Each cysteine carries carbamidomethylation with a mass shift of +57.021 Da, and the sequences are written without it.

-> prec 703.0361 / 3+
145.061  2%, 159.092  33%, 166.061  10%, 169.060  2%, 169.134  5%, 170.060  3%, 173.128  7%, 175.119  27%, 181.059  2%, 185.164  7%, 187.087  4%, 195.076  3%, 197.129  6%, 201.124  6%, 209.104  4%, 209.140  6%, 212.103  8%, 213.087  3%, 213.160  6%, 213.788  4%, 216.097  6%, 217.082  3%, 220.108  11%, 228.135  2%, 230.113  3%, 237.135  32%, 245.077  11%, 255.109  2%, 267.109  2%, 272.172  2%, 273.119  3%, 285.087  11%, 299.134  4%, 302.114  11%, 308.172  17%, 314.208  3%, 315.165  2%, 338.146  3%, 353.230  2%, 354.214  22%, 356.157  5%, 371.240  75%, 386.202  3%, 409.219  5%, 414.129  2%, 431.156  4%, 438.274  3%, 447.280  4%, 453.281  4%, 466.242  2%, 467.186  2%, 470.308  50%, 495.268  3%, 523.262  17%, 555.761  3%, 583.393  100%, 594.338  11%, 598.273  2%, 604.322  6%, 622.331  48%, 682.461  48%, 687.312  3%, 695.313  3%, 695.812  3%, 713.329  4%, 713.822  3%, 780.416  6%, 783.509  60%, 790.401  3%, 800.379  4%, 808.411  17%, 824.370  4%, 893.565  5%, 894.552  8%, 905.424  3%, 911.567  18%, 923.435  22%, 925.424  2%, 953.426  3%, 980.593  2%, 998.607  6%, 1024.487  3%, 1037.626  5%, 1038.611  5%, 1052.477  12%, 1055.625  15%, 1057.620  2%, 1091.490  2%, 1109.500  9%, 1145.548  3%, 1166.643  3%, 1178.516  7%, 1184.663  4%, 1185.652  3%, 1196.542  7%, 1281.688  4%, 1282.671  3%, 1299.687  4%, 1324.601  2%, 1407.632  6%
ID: VHATGGVWDEGSQTVIVPVR
Match confidence: 0.99
Monoisotopic mass: 2106.0858 Da
Matched intensity: 85%
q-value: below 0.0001
From protein: C1q domain-containing protein (DPMN_087545, A0A9D4KSK7)
Protein's organism: Dreissena polymorpha
Measured neutral mass: 2106.086 Da
Order not fixed by the main ion series: V1-H2, P18-V19
Explained peaks:
ion	m/z
y1	175.119
y3	371.240
y4	470.308
y5	583.393
y6	682.461
y7	783.509
y8	911.567
y9	998.607
y10	1055.625
y11	1184.663
y12	1299.687
b2	237.135
b3	308.172
b4	409.219
b5	466.242
b6	523.262
b7	622.331
b8	808.411
b9	923.435
b10	1052.477
b11	1109.500
b12	1196.542
b13	1324.601
b14^2	713.329
y3-18	353.230
y3-17	354.214
y4-17	453.281
y8-18^2	447.280
y9-18	980.593
y11-18	1166.643
y12-18	1281.688
y12-17	1282.671
b7-18	604.322
b8-18	790.401
b9-18	905.424
b11-18	1091.490
b12-18	1178.516
b14-18	1407.632
a2	209.140
a6	495.268
a7	594.338
a8	780.416
a10	1024.487
int. GS	145.061
int. VP-28	169.134
int. TV-28	173.128
int. VI-28	185.164
int. VP	197.129
int. TV	201.124
int. HA	209.104
int. QT-18	212.103
int. VI	213.160
int. SQ	216.097
int. DE-28	217.082
int. QT	230.113
int. DE	245.077
int. GSQ-18	255.109
int. GSQ	273.119
int. WD	302.114
int. TVI	314.208
int. TGGV	315.165
int. WDE	431.156
Imm-W	159.092

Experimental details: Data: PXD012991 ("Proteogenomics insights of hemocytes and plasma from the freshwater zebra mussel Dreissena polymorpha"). This one is from Dreissena polymorpha. Enzyme used for proteolysis: trypsin. MS used: Q Exactive.